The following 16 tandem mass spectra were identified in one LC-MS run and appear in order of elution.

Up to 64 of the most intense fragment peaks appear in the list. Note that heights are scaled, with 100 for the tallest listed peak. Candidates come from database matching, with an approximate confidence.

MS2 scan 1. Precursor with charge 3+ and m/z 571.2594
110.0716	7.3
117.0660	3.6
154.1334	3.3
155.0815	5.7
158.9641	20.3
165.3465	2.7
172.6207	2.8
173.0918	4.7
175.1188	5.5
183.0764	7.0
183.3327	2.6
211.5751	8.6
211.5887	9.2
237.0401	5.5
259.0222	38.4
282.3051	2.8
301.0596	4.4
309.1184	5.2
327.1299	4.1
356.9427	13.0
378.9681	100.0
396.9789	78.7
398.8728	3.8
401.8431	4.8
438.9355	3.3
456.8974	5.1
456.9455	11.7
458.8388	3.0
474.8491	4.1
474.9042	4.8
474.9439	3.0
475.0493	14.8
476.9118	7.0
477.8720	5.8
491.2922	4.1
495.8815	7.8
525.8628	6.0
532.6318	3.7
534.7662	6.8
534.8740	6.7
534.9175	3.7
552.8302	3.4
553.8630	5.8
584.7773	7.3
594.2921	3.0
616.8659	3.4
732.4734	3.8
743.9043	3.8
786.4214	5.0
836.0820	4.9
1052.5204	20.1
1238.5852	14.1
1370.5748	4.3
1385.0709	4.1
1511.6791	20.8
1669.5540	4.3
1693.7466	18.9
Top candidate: EAGSEADHEGTHSTKR (prob. 90%)
Residues whose order the peaks leave open: E1-A2, G3-E5, A6-D7, H8-E9, G10-H12, S13-K15
Annotation: 175.1188 is y1, 491.2922 is y4, 786.4214 is y7, 1052.5204 is y9, 1238.5852 is y11, 1511.6791 is y14, 183.0764 is b2-H2O, 327.1299 is b4-H2O, 173.0918 is a2, 110.0716 is imm(H)

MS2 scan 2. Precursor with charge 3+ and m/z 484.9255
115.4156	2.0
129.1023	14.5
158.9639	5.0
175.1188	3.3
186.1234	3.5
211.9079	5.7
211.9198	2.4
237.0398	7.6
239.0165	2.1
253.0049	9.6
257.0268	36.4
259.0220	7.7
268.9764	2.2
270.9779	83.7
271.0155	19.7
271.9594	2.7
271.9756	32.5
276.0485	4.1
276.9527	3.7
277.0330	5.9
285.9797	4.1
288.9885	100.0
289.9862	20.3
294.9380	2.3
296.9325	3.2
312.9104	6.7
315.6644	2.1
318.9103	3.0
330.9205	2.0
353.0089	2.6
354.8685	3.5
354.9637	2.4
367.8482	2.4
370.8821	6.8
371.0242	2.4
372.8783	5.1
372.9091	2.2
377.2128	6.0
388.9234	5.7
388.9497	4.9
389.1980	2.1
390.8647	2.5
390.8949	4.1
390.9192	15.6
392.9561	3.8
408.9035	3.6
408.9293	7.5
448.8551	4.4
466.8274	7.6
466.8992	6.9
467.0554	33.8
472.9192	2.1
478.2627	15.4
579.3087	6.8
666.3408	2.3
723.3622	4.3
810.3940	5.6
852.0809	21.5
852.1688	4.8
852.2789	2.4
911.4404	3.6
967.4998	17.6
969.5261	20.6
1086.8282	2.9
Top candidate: GKEKVTSGSTTTTR (prob. 90%)
Residues whose order the peaks leave open: G1-K2, E3-V5
Annotation: 175.1188 is y1, 377.2128 is y3, 478.2627 is y4, 579.3087 is y5, 666.3408 is y6, 723.3622 is y7, 810.3940 is y8, 911.4404 is y9, 186.1234 is b2

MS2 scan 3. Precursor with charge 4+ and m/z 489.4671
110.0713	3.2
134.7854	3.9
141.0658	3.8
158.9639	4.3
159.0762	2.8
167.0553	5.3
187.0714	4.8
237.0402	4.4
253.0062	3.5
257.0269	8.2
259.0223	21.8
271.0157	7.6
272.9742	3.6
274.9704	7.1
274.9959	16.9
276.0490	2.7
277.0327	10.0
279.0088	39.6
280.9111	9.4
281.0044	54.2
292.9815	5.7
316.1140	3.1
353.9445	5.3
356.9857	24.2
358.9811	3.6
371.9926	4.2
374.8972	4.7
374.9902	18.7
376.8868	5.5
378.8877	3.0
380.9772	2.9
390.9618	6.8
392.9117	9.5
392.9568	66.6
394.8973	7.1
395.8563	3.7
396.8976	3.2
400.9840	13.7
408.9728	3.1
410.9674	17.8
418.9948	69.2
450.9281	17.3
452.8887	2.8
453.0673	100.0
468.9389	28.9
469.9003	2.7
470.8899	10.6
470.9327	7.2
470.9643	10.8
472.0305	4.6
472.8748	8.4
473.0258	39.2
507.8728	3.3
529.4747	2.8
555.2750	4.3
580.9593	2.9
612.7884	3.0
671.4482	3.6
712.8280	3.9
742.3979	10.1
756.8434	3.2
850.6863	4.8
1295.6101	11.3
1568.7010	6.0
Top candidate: ADEAGSEADHEGTHSTKRG (prob. 90%)
Residues whose order the peaks leave open: A1-D2, G5-S6, H10-G19
Annotation: 555.2750 is y10 2+, 612.7884 is y11 2+, 1295.6101 is y12, 712.8280 is y13 2+, 1568.7010 is y15, 187.0714 is b2, 316.1140 is b3, 159.0762 is a2, 110.0713 is imm(H)

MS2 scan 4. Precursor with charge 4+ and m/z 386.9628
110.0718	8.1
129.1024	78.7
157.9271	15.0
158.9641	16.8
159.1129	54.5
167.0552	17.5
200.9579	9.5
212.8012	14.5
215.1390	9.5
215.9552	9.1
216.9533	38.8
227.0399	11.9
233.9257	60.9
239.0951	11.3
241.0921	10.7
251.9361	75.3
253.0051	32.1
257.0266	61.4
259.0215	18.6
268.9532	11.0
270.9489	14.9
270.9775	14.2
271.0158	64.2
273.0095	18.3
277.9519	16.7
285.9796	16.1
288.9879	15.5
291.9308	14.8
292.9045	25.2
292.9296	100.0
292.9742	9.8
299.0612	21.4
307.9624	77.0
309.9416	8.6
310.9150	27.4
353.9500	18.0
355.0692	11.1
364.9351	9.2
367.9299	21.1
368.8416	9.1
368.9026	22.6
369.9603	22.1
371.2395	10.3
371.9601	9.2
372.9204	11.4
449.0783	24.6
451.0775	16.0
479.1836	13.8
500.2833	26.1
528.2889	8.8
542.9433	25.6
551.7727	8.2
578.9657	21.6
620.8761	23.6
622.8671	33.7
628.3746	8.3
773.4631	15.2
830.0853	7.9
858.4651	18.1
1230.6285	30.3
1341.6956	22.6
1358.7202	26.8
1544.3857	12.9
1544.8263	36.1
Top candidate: SVKKEDTEKERPV (prob. 90%)
Residues whose order the peaks leave open: S1-V2, E5-D6, T7-E8, P12-V13
Annotation: 215.1390 is y2, 371.2395 is y3, 500.2833 is y4, 628.3746 is y5, 858.4651 is y7, 551.7727 is y9 2+, 1230.6285 is y10, 1358.7202 is y11, 1341.6956 is y11-NH3, 159.1129 is a2, 1544.8263 is precursor

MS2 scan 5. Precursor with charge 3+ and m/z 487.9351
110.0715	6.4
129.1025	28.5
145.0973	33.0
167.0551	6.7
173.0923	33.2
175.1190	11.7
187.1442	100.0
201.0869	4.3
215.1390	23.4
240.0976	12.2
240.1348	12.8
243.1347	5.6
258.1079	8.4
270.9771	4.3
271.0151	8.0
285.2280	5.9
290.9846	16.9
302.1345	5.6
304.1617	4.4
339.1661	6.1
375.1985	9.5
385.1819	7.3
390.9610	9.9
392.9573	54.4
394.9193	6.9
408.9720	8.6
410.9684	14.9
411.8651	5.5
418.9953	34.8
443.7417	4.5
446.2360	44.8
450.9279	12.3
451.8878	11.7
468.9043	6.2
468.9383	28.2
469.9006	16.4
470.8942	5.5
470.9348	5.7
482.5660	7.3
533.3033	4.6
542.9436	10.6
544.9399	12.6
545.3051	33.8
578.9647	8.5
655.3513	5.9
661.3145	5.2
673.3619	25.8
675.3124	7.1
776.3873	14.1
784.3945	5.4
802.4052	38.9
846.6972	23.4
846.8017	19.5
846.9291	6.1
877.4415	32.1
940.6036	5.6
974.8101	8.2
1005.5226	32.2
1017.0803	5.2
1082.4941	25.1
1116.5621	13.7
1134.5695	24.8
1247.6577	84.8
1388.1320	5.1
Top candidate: TLIEKTNEERKT (prob. 99%)
Residues whose order the peaks leave open: T1-L2, N7-E8, E9-T12
Annotation: 533.3033 is y4, 776.3873 is y6, 877.4415 is y7, 1005.5226 is y8, 1134.5695 is y9, 1247.6577 is y10, 215.1390 is b2, 1116.5621 is y9-H2O, 187.1442 is a2

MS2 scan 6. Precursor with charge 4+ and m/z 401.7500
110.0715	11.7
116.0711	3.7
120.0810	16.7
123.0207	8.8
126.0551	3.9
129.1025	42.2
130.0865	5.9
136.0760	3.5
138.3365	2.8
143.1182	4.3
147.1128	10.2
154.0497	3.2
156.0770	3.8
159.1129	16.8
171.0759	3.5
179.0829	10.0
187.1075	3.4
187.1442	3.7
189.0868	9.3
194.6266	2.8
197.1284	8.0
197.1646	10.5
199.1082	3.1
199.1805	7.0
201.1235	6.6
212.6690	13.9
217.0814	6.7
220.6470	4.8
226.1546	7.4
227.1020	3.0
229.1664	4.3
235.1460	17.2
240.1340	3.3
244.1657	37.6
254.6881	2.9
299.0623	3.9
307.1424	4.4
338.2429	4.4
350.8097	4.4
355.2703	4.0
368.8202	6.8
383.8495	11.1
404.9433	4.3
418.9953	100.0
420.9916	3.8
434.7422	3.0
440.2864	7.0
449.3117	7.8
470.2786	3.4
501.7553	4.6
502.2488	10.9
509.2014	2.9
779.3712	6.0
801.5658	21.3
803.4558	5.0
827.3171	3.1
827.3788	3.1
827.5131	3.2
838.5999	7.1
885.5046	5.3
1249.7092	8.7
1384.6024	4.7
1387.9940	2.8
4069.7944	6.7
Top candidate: KLIPEEKKPTPVPK (prob. 90%)
Residues whose order the peaks leave open: K1-I3, P4-T10, P11-V12
Annotation: 147.1128 is y1, 244.1657 is y2, 440.2864 is y4, 220.6470 is y4 2+, 1249.7092 is y11, 355.2703 is b3, 129.1025 is y1-H2O, 130.0865 is y1-NH3, 226.1546 is y2-H2O, 338.2429 is b3-NH3

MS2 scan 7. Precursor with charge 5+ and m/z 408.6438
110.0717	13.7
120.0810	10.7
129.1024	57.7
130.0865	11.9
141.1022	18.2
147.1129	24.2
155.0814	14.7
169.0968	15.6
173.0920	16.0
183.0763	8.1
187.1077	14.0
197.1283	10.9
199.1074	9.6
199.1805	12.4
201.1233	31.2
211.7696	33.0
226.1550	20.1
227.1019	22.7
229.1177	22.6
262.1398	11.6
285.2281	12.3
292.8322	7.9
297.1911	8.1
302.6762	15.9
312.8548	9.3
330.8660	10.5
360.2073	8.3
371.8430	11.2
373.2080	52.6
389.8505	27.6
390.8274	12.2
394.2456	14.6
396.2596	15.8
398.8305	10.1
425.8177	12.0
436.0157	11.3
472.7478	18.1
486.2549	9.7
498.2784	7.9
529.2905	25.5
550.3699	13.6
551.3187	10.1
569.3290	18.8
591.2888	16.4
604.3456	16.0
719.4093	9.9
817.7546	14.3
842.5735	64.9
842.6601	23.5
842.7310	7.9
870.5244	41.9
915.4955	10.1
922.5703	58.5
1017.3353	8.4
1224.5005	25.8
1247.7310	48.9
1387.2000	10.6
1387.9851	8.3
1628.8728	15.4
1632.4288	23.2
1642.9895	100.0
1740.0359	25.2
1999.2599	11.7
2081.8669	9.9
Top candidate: VEAPPAKVPEVPKKPVPEK (prob. 90%)
Residues whose order the peaks leave open: V1-E2, P5-V8, P9-V11, P12-K14, P15-V16, P17-E18
Annotation: 147.1129 is y1, 373.2080 is y3, 187.1077 is y3 2+, 569.3290 is y5, 922.5703 is y8, 1247.7310 is y11, 1642.9895 is y15, 1740.0359 is y16, 870.5244 is y16 2+, 229.1177 is b2, 129.1024 is y1-H2O, 130.0865 is y1-NH3, 551.3187 is y5-H2O, 201.1233 is a2, 297.1911 is internal PAK, 394.2456 is internal PPAK, 396.2596 is internal PAKV, 550.3699 is internal PKKPV

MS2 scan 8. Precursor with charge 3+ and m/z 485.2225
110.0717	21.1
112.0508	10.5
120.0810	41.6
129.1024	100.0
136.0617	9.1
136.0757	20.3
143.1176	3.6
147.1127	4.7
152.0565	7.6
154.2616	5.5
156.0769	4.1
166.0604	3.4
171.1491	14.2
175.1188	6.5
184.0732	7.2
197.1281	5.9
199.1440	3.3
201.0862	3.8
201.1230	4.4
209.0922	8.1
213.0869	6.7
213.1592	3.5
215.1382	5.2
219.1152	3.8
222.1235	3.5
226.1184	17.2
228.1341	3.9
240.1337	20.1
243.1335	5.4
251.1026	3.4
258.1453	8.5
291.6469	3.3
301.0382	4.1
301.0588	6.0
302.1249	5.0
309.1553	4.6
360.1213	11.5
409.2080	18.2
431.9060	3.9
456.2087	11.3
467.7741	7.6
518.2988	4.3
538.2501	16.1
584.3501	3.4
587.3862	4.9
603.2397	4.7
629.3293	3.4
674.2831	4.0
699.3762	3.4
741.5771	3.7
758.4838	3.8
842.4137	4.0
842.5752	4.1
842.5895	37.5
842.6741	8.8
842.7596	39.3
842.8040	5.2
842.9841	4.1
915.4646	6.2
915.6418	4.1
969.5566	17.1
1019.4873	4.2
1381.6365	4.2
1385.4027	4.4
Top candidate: DKPDM[Oxidation]AEIEKFD (prob. 90%)
Residues whose order the peaks leave open: D1-D4, E7-I8, K10-D12
Annotation: 409.2080 is y3, 538.2501 is y4, 456.2087 is b4, 603.2397 is b5, 302.1249 is b5 2+, 674.2831 is b6, 226.1184 is b2-H2O, 120.0810 is imm(F)

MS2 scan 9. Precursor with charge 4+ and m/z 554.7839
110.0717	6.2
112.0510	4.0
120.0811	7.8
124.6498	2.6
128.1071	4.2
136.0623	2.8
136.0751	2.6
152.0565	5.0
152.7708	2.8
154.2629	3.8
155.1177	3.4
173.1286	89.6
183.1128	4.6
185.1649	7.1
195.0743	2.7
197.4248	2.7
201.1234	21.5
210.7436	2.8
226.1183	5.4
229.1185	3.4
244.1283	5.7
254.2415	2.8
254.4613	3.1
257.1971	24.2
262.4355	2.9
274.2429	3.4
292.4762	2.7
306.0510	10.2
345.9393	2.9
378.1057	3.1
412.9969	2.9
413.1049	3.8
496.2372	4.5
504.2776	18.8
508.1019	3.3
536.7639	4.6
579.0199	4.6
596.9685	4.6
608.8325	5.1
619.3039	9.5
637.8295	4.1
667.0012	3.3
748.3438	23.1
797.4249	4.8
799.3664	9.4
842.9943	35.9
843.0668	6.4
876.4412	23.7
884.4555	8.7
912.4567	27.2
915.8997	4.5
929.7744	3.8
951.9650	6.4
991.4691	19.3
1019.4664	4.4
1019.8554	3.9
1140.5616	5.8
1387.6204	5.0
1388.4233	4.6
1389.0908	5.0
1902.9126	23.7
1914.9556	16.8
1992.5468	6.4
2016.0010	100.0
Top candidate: TVIDQNRDGIIDKEDLRDT (prob. 90%)
Residues whose order the peaks leave open: T1-V2, D4-D8, G9-I11, L16-T19
Annotation: 504.2776 is y4, 619.3039 is y5, 748.3438 is y6, 876.4412 is y7, 991.4691 is y8, 496.2372 is y8 2+, 637.8295 is y11 2+, 1902.9126 is y16, 951.9650 is y16 2+, 2016.0010 is y17, 201.1234 is b2, 244.1283 is y4-NH3 2+, 183.1128 is b2-H2O, 173.1286 is a2, 229.1185 is internal ID

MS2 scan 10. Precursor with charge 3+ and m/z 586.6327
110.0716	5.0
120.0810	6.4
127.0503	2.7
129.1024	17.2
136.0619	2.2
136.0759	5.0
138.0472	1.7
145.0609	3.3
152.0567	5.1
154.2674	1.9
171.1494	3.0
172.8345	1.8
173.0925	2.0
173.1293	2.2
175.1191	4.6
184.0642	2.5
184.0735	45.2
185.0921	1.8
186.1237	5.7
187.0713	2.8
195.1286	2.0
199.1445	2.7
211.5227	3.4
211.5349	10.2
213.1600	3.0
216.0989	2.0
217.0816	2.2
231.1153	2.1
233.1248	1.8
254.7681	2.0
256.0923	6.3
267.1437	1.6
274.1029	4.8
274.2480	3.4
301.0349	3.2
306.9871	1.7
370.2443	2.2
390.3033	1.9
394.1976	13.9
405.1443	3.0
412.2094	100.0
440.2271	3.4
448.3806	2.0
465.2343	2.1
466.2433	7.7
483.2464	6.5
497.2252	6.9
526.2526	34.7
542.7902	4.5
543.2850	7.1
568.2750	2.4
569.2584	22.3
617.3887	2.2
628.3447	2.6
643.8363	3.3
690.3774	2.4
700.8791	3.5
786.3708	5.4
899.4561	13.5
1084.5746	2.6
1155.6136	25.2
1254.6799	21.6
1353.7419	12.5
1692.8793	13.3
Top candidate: GSEMVVAGKLQDRGPDV (prob. 99%)
Residues whose order the peaks leave open: G1-S2, G8-K9, Q11-D12, R13-V17
Annotation: 543.2850 is y5, 786.3708 is y7, 899.4561 is y8, 1084.5746 is y10, 542.7902 is y10 2+, 1155.6136 is y11, 1254.6799 is y12, 1353.7419 is y13, 145.0609 is b2, 274.1029 is b3, 405.1443 is b4, 526.2526 is y5-NH3, 127.0503 is b2-H2O, 256.0923 is b3-H2O, 370.2443 is internal KLQ

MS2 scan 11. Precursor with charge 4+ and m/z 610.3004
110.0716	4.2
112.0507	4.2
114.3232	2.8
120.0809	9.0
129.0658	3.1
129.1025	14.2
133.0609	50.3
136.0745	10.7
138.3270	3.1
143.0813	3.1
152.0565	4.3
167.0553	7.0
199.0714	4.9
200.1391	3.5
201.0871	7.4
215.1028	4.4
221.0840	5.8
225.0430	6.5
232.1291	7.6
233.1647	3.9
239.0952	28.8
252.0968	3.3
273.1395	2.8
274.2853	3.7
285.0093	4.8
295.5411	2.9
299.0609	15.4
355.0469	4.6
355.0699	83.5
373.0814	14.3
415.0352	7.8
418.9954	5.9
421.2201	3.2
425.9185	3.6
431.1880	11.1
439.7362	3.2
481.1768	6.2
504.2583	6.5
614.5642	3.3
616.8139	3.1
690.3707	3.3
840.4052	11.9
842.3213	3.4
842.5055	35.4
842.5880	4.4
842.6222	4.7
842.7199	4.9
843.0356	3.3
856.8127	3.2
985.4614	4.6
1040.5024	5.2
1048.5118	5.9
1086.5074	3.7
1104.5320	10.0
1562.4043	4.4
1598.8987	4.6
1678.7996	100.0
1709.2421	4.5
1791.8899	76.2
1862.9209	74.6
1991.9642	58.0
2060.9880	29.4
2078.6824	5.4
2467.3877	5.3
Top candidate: KLQHELEEAEERADIAESQVN (prob. 90%)
Residues whose order the peaks leave open: K1-E7, A9-D14, S18-Q19
Annotation: 133.0609 is y1, 232.1291 is y2, 439.7362 is b7 2+, 504.2583 is b8 2+, 1678.7996 is b14, 1791.8899 is b15, 1862.9209 is b16, 1991.9642 is b17, 215.1028 is y2-NH3, 2060.9880 is b18-H2O, 201.0871 is internal EA, 110.0716 is imm(H)

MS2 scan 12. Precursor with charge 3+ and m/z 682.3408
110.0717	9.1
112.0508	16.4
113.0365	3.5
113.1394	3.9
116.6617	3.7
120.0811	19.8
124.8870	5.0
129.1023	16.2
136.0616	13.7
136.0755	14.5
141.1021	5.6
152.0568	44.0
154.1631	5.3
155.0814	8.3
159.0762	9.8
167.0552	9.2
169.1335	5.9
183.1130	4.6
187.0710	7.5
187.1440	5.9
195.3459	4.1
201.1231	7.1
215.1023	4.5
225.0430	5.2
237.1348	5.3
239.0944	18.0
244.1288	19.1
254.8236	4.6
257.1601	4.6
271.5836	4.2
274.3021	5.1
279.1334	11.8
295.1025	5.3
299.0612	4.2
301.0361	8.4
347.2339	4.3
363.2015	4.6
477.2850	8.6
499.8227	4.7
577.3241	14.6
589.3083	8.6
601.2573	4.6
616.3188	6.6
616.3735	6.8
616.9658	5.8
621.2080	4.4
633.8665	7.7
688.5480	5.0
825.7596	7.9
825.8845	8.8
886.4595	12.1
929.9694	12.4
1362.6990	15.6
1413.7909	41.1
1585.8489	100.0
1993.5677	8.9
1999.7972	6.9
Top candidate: ADSGEGDFLAEGGGVRGPRVV (prob. 90%)
Residues whose order the peaks leave open: A1-D2, G4-E5, G6-D7, A10-E11, G12-V21
Annotation: 477.2850 is y10 2+, 577.3241 is y12 2+, 633.8665 is y13 2+, 1413.7909 is y14, 1585.8489 is y16, 886.4595 is y18 2+, 929.9694 is y19 2+, 187.0710 is b2, 159.0762 is a2, 120.0811 is imm(F)

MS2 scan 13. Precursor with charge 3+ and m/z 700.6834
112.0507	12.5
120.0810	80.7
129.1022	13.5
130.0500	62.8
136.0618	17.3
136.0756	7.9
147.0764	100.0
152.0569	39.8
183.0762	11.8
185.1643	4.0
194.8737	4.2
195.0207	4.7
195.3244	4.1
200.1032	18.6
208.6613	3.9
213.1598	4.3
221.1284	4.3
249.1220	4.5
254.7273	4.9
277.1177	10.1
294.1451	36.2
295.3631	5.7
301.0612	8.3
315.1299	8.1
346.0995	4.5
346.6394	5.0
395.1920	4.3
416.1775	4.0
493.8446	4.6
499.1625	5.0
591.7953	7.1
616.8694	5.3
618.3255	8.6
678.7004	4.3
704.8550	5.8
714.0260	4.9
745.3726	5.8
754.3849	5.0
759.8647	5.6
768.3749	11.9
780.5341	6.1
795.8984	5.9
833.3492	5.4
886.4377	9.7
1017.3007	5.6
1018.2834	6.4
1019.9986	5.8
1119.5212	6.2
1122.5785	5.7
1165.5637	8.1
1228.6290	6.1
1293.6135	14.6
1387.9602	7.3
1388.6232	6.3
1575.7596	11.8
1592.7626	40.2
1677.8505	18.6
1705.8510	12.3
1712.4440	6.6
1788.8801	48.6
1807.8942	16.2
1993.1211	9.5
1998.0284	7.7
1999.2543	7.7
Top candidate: AQDTQEKLNHQLEGLTFQ (prob. 99%)
Residues whose order the peaks leave open: A1-Q2, Q5-H10, L12-E13
Annotation: 147.0764 is y1, 294.1451 is y2, 395.1920 is y3, 200.1032 is b2, 315.1299 is b3, 416.1775 is b4, 1165.5637 is b10, 1293.6135 is b11, 768.3749 is b13 2+, 1592.7626 is b14, 1705.8510 is b15, 130.0500 is y1-NH3, 277.1177 is y2-NH3, 183.0762 is b2-NH3, 759.8647 is b13-NH3 2+, 1788.8801 is b16-H2O, 1677.8505 is a15, 221.1284 is internal TF-CO, 249.1220 is internal TF, 120.0810 is imm(F)

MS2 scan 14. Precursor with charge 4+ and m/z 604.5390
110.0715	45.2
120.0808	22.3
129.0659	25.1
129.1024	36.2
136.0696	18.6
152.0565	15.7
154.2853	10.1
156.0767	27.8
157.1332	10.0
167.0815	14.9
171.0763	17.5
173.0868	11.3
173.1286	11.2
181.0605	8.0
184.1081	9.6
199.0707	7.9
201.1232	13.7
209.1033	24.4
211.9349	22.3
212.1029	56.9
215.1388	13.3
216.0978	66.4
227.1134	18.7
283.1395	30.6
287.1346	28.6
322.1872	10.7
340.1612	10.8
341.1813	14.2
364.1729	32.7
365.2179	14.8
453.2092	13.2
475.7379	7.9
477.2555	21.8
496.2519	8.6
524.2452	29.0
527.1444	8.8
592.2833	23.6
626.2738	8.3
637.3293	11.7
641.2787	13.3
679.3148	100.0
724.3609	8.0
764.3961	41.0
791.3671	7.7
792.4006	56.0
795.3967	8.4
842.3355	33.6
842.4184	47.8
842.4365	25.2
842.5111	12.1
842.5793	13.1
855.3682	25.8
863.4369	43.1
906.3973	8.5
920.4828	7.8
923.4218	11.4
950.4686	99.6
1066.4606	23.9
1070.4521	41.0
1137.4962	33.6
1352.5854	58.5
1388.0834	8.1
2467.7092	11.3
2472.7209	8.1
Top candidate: TNAVAHVDDM[Oxidation]PNALSALSDLHAH (prob. 99%)
Residues whose order the peaks leave open: T1-N2, V4-D9, P11-N12
Annotation: 156.0767 is y1, 227.1134 is y2, 364.1729 is y3, 477.2555 is y4, 592.2833 is y5, 679.3148 is y6, 340.1612 is y6 2+, 792.4006 is y7, 863.4369 is y8, 950.4686 is y9, 475.7379 is y9 2+, 216.0978 is b2, 287.1346 is b3, 923.4218 is b9, 1070.4521 is b10, 641.2787 is b12 2+, 1352.5854 is b13, 209.1033 is y2-H2O, 199.0707 is b2-NH3, 791.3671 is b8-NH3, 906.3973 is b9-NH3, 453.2092 is b9-H2O 2+, 173.1286 is internal LS-CO, 184.1081 is internal PN-CO, 201.1232 is internal LS, 212.1029 is internal PN, 283.1395 is internal PNA, 322.1872 is internal LHA, 110.0715 is imm(H)

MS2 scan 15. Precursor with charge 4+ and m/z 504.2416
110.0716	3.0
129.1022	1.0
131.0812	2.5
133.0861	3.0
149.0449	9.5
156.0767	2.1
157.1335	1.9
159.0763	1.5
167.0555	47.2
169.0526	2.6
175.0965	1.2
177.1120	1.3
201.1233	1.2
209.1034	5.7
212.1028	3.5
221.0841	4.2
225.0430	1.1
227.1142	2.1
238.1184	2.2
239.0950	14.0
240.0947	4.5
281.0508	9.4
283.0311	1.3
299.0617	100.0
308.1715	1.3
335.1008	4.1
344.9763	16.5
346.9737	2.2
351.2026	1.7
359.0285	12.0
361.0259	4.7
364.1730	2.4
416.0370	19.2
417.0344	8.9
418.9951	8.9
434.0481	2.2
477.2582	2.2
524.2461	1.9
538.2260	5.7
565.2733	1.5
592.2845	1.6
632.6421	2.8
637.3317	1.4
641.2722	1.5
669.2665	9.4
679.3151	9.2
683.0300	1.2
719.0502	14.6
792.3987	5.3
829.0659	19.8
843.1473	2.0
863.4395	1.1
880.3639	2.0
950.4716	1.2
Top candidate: AHVDDMPNALSALSDLHAH (prob. 90%)
Residues whose order the peaks leave open: A1-H2, P7-N8, A9-L10
Annotation: 156.0767 is y1, 227.1142 is y2, 364.1730 is y3, 477.2582 is y4, 592.2845 is y5, 679.3151 is y6, 792.3987 is y7, 863.4395 is y8, 950.4716 is y9, 209.1034 is b2, 308.1715 is b3, 212.1028 is b4 2+, 538.2260 is b5, 669.2665 is b6, 880.3639 is b8, 641.2722 is a6, 110.0716 is imm(H)

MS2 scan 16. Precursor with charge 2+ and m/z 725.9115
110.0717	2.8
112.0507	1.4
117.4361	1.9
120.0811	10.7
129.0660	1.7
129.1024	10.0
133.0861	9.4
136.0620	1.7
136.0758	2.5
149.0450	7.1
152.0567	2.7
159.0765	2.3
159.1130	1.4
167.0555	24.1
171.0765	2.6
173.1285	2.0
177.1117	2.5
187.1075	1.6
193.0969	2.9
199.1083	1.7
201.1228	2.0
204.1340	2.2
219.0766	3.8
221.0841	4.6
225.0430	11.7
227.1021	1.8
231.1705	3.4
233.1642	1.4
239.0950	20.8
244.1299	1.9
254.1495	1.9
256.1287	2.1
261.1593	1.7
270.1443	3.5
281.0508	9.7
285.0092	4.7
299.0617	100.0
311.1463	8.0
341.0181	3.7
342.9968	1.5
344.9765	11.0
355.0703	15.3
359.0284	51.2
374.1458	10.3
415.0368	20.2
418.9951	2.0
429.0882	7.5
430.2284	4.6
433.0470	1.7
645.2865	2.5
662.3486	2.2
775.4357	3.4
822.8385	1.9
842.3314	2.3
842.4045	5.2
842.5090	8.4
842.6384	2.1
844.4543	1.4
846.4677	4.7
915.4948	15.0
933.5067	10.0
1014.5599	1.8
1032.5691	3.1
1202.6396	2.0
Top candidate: ASLDKFLASVSTVL (prob. 90%)
Residues whose order the peaks leave open: A1-S2, L3-F6, S11-T12, V13-L14
Annotation: 231.1705 is y2, 159.0765 is b2, 662.3486 is b6, 775.4357 is b7, 846.4677 is b8, 933.5067 is b9, 1032.5691 is b10, 254.1495 is b3-H2O, 915.4948 is b9-H2O, 1014.5599 is b10-H2O, 1202.6396 is b12-H2O, 120.0811 is imm(F)

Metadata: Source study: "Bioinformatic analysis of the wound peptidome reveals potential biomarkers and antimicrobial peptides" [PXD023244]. The sample was obtained from Homo sapiens. Wound fluid mixed with 8 M urea plus RapiGest, 30 kDa cut-off filtration, filtrate peptides analysed by C18 nanoLC-MS/MS on Orbitrap Fusion or Q Exactive HF-X, top-20 data-dependent acquisition, label free. The peptides went into the measurement without being digested by a protease.